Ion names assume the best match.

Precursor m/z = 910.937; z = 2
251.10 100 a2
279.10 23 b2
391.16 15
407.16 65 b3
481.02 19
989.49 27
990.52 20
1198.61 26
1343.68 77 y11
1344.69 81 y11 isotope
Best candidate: DYQAPDYLIDETHLK - 0.60; else something unlisted - 0.40

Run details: The sample was sourced from Pseudomonas aeruginosa PAO1. Proteomic study of how zinc availability affects Pseudomonas aeruginosa, comparing cultures grown in M9 minimal medium with or without 14.2 µM added Zn2+. Strain MPAO1 and a cntM knockout unable to make the zinc-complexing metabolite pseudopaline were used, with biological triplicates analysed by both DDA and DIA. Experimental condition: material: cells; medium: M9 minimal medium; time: 16 h (mid-log phase). The proteins underwent trypsin digestion. The peptides were measured on Q Exactive.